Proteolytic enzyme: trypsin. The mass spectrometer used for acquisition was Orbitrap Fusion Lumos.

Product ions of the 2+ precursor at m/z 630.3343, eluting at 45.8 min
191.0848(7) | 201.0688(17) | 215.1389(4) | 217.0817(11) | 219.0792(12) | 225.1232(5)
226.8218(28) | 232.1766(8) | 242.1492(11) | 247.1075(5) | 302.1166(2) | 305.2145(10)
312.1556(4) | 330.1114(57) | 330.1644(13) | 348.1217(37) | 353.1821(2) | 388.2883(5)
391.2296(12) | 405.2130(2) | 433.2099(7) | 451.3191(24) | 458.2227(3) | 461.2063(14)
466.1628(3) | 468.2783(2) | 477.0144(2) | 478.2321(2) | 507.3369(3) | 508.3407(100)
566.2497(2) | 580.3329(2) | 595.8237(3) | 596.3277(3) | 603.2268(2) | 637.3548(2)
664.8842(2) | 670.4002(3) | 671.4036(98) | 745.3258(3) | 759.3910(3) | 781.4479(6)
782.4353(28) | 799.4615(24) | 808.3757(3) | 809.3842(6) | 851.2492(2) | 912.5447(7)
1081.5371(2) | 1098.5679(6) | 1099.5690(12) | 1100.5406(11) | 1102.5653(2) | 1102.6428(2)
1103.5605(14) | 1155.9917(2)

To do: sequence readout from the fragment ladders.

Precursor record: m/z 630.3343 | charge 2+ | neutral mass 1258.654 Da.

y series, reading in from the C-terminus, initial value water plus a proton (19.018):
y1 451.3191: +432.3013 = K(+304.21)
y2 508.3407: +57.0216 = G
y3 671.4036: +163.0629 = Y
y4 799.4615: +128.0579 = Q
y5 912.5447: +113.0832 = L/I
Remaining mass between the last y ion and MH+: 347.12 = a stretch of undetermined residues

b ions in order from the N-terminus, measured from a proton (1.007):
b2 219.0792: +218.0719 = possibly A + M(+15.99), or M + S (order not shown)
b3 348.1217: +129.0425 = E
b4 461.2063: +113.0846 = L/I

Reading, N- to C-terminus: <gap 218.0719>ELQYGK(tmtpro) (unresolved stretches are given as masses). Read L as L or I.

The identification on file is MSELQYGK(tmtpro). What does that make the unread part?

218.0719 = MS (calculated 218.073)
Its calculated mass is 1258.655 Da, and the precursor gives 1258.654.

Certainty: 99%
Fragment assignments:
451.3191 y1
508.3407 y2
671.4036 y3
799.4615 y4
912.5447 y5
219.0792 b2
348.1217 b3
461.2063 b4
781.4479 y4-H2O
782.4353 y4-NH3
201.0688 b2-H2O
330.1114 b3-H2O
191.0848 a2
433.2099 a4
217.0817 int(SE)
242.1492 int(LQ)
312.1556 int(SEL-H2O)
330.1644 int(SEL)
405.2130 int(LQY)
458.2227 int(SELQ)
305.2145 tag ion